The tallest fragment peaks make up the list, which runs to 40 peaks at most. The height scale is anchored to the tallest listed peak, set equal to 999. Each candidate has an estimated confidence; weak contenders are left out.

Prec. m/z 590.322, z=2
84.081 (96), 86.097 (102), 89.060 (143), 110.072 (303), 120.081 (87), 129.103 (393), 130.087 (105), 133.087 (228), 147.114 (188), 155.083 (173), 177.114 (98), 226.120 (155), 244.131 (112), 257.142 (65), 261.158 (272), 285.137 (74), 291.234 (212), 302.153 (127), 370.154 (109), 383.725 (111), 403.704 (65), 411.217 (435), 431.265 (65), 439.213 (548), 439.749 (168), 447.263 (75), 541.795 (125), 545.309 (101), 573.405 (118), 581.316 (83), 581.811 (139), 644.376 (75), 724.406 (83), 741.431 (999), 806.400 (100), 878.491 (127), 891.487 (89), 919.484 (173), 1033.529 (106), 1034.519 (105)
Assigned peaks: 147.114 (y1 +K) | 261.158 (y2 +N) | 431.265 (y4 +GL) | 545.309 (y5 +N) | 644.376 (y6 +V) | 741.431 (y7 +P) | 878.491 (y8 +H) | 439.749 (y8²⁺) | 541.795 (y10²⁺ +GF) | 155.083 (b2 +PG) | 302.153 (b3 +F) | 439.213 (b4 +H) | 806.400 (b8) | 403.704 (b8²⁺) | 919.484 (b9 +L) | 1033.529 (b10 +N) | 129.103 (y1-H2O) | 130.087 (y1-NH3) | 244.131 (y2-NH3) | 724.406 (y7-NH3) | 411.217 (a4) | 891.487 (a9) | 581.316 (prec-H2O²⁺) | 581.811 (prec-NH3²⁺) | 257.142 (internal FH-CO) | 285.137 (internal FH) | 84.081 (imm. K-NH3) | 86.097 (imm. L/I) | 110.072 (imm. H) | 120.081 (imm. F)
Top candidate: PGFHPVNGLNK, 0.99
PTMs: none
Formula: C54H82N16O14
Bonds covered: 10 of 10
Precursor neutral mass: 1178.629 Da

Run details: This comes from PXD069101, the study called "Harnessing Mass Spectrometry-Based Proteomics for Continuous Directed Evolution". organism=Saccharomyces cerevisiae. The sample: method: nano C18 LC, Orbitrap Fusion DDA, label-free. The digest was prepared with trypsin. Acquired with HCD fragmentation.